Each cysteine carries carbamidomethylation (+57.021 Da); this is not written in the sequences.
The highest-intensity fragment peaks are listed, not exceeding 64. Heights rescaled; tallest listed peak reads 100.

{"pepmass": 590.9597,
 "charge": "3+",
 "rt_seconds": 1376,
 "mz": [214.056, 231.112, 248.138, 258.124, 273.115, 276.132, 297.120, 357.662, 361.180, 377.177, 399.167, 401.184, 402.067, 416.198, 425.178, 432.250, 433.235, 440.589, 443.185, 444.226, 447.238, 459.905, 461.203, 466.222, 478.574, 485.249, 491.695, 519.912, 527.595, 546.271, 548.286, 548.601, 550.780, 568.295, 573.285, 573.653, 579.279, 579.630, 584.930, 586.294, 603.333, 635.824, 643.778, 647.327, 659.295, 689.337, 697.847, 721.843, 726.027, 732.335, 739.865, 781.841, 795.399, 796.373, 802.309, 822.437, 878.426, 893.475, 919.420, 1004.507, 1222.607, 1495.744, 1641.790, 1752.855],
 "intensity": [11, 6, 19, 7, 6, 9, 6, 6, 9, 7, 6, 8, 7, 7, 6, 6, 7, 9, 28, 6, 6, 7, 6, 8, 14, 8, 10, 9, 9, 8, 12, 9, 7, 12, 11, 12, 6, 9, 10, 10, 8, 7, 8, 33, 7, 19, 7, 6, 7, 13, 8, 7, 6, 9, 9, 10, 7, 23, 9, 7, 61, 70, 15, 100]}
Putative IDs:
1. QFTTASNQAFKDGVEK, 99%
Elemental formula: C77H119N21O27 | Mass error: -0.7 ppm | Share of listed intensity explained: 39% | Bonds covered: 9 of 15 | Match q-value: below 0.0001 | Protein: PHB granule-associated protein, phasin2 (CCNA_02242, A0A0H3CBK2) | Measured neutral mass: 1769.857 Da | Termini: one end was not made by the enzyme | Residues whose order the peaks leave open: Q1-F2, N7-Q8, F10-D12, G13-V14, E15-K16
Matched peaks:
m/z 248.14: a2
m/z 258.12: b2-H2O
m/z 276.13: b2
m/z 377.18: b3
m/z 432.25: y4
m/z 447.24: y8^2+
m/z 461.20: b4-NH3
m/z 568.30: y10^2+
m/z 647.33: y12^2+
m/z 689.34: y13-NH3^2+
m/z 697.85: y13^2+
m/z 732.34: b7-H2O
m/z 739.87: y14-NH3^2+
m/z 822.44: y7
m/z 893.48: y8
m/z 1004.51: y9-NH3
m/z 1222.61: y11
m/z 1495.74: b14

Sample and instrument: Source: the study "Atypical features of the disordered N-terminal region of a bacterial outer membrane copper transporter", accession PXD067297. Organism: Caulobacter vibrioides NA1000. Sample details: strain: NA1000; medium: PYE. The protease here was trypsin. MS used: timsTOF Pro.